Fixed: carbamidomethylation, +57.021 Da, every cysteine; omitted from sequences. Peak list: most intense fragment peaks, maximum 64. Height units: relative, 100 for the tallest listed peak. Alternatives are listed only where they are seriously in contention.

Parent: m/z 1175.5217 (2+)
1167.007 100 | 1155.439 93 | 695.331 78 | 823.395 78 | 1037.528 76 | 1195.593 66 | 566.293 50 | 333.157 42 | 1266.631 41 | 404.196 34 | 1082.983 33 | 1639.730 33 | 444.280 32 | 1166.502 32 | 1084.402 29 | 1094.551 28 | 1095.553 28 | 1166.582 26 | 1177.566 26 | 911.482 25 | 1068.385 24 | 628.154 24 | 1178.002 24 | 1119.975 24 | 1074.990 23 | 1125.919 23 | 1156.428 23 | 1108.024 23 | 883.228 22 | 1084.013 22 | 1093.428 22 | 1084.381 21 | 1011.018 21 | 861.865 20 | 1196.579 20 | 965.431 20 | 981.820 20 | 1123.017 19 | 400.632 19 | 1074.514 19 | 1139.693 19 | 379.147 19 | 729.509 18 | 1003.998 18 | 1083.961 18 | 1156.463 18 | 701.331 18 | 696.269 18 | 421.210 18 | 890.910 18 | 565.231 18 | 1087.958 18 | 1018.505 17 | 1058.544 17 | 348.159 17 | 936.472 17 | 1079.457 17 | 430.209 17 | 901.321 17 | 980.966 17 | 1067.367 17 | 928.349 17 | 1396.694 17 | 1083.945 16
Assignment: NAFACFDEEATGTIQEDYLR - 99%
PTMs: only the fixed ones; Formula: C101H148N26O37S; Monoisotopic mass: 2349.0219 Da; Precursor error: +2.9 ppm; Backbone bonds with an ion: 12 of 19; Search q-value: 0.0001; Precursor neutral mass: 2349.029 Da
Labelled peaks:
ion	m/z
p-NH3 2+	1167.007
b10	1155.439
y5	695.331
y6	823.395
y8	1037.528
y10	1195.593
y4	566.293
b3	333.157
y11	1266.631
b4	404.196
y18 2+	1082.983
y14	1639.730
p-H2O 2+	1166.502
b9	1084.402
y9	1094.551
y9 isotope	1095.553
y10-H2O	1177.566
y7	936.472
b9-NH3	1067.367

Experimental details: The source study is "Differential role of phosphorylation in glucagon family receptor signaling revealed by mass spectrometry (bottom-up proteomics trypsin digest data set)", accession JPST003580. Sample species: Homo sapiens. Sample conditions: strain: FreeStyle 293-F; material: cells; treatment: vehicle (DMSO); time: 10 min. Digested with trypsin.